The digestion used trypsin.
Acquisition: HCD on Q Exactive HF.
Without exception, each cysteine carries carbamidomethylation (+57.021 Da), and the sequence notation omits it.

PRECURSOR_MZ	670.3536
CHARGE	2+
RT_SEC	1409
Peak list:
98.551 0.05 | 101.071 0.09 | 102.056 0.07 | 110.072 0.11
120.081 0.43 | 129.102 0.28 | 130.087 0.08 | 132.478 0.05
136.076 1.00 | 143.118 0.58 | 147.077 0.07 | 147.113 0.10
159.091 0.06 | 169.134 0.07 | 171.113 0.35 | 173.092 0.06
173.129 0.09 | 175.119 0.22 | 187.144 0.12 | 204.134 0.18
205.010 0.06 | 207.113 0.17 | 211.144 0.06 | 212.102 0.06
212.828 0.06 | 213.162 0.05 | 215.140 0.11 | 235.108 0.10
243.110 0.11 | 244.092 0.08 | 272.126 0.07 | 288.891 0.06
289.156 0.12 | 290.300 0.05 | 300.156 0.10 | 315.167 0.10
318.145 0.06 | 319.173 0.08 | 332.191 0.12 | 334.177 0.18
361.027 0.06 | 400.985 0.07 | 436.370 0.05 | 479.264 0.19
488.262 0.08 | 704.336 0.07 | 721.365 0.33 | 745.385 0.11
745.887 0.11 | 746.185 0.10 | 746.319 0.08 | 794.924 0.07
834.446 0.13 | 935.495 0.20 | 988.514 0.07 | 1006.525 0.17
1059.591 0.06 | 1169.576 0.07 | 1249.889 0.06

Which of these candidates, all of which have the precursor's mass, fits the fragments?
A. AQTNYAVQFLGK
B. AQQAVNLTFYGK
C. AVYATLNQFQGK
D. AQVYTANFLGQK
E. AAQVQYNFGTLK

Pick C, AVYATLNQFQGK.

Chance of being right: 0.99
Peaks accounted for: 147.113 is y1, 204.134 is y2, 332.191 is y3, 479.264 is y4, 721.365 is y6, 834.446 is y7, 935.495 is y8, 1006.525 is y9, 171.113 is b2, 334.177 is b3, 129.102 is y1-H2O, 130.087 is y1-NH3, 315.167 is y3-NH3, 704.336 is y6-NH3, 988.514 is y9-H2O, 143.118 is a2, 173.092 is int(AT), 187.144 is int(TL-CO), 207.113 is int(YA-CO), 215.140 is int(TL), 235.108 is int(YA), 243.110 is int(NQ), 101.071 is Imm-Q, 120.081 is Imm-F, 136.076 is Imm-Y